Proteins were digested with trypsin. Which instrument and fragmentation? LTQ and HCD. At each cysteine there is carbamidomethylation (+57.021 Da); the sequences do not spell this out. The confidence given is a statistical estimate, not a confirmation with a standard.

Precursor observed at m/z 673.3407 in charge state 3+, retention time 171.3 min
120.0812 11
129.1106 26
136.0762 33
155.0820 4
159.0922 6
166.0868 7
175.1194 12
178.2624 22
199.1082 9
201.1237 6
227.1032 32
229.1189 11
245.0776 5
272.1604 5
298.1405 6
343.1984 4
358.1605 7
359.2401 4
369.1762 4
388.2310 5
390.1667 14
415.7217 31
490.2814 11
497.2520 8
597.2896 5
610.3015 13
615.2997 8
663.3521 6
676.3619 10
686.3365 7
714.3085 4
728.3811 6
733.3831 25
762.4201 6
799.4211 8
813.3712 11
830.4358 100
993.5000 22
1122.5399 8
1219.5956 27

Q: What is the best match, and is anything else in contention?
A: LDEVSALAPEYPGWMLAR
ID confidence: 99%
Competing matches: none in contention

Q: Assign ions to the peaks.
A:
| m/z | ion |
|---|---|
| 136.08 | Imm-Y |
| 155.08 | internal PG |
| 159.09 | Imm-W |
| 175.12 | y1 |
| 199.11 | internal PE-CO |
| 201.12 | a2 |
| 227.10 | internal PE |
| 229.12 | b2 |
| 245.08 | internal DE |
| 272.16 | internal SAL |
| 298.14 | internal APE |
| 343.20 | internal SALA |
| 358.16 | b3 |
| 359.24 | y3 |
| 390.17 | internal PEY |
| 415.72 | y7²⁺ |
| 490.28 | y4 |
| 497.25 | y8²⁺ |
| 597.29 | b6-H2O |
| 610.30 | y10²⁺ |
| 615.30 | b6 |
| 676.36 | y5 |
| 728.38 | b7 |
| 733.38 | y6 |
| 799.42 | b8 |
| 830.44 | y7 |
| 993.50 | y8 |
| 1122.54 | y9 |
| 1219.60 | y10 |

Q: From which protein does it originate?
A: Probable oxidoreductase protein (RHE_CH00818, Q2KC07), residues 318 to 335.

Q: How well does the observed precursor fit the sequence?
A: That is an error of +1.2 ppm, since the calculated m/z is 673.3399.

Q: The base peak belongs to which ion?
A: The signal at m/z 830.4358 is annotated y7: the last 7 residues (PGWMLAR), charge 1+.

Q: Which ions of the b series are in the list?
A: b2, b3, b6, b7 and b8.